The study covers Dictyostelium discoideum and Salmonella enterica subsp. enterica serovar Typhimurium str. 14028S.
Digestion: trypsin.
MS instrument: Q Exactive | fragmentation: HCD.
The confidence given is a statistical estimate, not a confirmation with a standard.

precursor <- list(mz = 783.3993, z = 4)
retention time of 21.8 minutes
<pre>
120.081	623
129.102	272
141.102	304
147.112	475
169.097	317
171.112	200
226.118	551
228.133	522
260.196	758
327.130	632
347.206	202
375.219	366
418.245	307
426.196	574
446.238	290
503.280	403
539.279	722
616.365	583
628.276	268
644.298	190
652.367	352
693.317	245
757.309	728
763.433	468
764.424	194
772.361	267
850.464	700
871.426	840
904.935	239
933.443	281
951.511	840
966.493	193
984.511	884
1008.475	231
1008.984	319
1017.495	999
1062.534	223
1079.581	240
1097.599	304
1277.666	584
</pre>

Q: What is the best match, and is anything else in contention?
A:
- AGVFAPNDVIIPAGPTGM[+15.9949]EPTQTSFLQDLK	very high, 99%

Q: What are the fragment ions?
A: [(120.081, "immonium F"), (129.102, "y(1)-H2O"), (141.102, "internal AP-CO"), (147.112, "y(1)"), (169.097, "internal AP"), (226.118, "internal PAG"), (228.133, "b(3)"), (260.196, "y(2)"), (327.130, "internal PND"), (375.219, "y(3)"), (418.245, "a(5)"), (426.196, "internal PNDV"), (446.238, "b(5)"), (503.280, "y(4)"), (539.279, "internal PNDVI"), (616.365, "y(5)"), (652.367, "internal PNDVII"), (763.433, "y(6)"), (772.361, "b(8)"), (850.464, "y(7)"), (871.426, "b(9)"), (904.935, "y(16) 2+"), (933.443, "y(17) 2+"), (951.511, "y(8)"), (966.493, "b(10)-H2O"), (984.511, "b(10)"), (1008.984, "y(19)-NH3 2+"), (1017.495, "y(19) 2+"), (1062.534, "y(9)-NH3"), (1097.599, "b(11)"), (1277.666, "y(11)")]

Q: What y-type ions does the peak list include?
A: y1, y2, y3, y4, y5, y6, y7, y8, y11, y16, y17 and y19.